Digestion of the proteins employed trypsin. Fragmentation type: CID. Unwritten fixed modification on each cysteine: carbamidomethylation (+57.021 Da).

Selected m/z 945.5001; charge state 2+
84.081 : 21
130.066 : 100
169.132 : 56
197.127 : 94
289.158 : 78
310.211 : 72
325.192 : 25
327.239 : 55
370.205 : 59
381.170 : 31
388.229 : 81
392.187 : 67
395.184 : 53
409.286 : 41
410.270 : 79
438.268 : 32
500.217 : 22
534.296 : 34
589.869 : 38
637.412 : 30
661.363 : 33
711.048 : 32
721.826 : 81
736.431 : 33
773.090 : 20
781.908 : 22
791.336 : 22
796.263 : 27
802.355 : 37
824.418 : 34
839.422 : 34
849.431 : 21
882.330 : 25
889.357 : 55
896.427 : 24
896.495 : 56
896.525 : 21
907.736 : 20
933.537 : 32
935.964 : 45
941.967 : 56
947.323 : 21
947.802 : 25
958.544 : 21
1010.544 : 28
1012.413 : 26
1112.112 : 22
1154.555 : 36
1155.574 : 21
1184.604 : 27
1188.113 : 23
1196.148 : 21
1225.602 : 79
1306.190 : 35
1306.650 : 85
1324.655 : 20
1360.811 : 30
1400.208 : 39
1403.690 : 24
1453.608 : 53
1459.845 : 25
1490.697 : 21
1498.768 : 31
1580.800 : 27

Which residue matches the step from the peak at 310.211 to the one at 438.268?
Gap of 128.057 observed, consistent with residue mass 128.059 for glutamine (Q).

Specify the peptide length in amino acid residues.
17 residues long.

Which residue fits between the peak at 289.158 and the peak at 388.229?
The peaks are 99.071 apart, matching valine (V) with residue mass 99.068.

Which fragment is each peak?
169.132 = a2; 197.127 = b2; 289.158 = y2; 310.211 = b3; 370.205 = int(LQQ); 388.229 = y3; 438.268 = b4; 661.363 = y6; 736.431 = b7; 824.418 = y7; 1154.555 = y10; 1225.602 = y11; 1306.650 = y12-H2O; 1324.655 = y12; 1403.690 = b13; 1580.800 = y14

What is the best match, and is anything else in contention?
PVLQQVACLGYSSVVNR - 99%

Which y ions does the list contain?
y2, y3, y6, y7, y10, y11, y12 and y14.

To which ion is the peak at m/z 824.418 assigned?
Identity of m/z 824.418: y7 - the last 7 residues (YSSVVNR), charge 1+.